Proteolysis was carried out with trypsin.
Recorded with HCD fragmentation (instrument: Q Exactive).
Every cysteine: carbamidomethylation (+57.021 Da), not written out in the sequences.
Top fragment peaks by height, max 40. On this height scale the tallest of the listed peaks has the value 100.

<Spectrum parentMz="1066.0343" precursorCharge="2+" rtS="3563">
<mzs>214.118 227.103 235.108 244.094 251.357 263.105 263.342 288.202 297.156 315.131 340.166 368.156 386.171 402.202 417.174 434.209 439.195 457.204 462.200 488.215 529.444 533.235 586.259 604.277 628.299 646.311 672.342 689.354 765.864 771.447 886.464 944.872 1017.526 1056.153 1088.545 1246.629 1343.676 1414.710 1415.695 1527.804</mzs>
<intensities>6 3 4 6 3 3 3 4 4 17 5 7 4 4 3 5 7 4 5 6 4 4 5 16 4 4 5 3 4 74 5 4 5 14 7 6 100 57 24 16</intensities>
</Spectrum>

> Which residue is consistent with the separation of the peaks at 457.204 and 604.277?
Gap of 147.073 observed, consistent with residue mass 147.068 for phenylalanine (F).

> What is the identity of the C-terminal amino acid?
Arginine, R.

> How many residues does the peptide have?
Its length is 22 residues.

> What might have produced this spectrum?
AAAGADFIAPSAAMDGQVQAIR
P(correct): 95%

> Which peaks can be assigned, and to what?
y13 1343.676; y7 771.447; y14 1414.710; int. AGAD 315.131; y15 1527.804; b7 604.277; b6-H2O 439.195; y10 1088.545; y12 1246.629; int. GAD 244.094; b3 214.118; y8 886.464; y9 1017.526; b7-H2O 586.259; y13 2+ 672.342; b6 457.204; int. DF-CO 235.108; y2 288.202; int. DF 263.105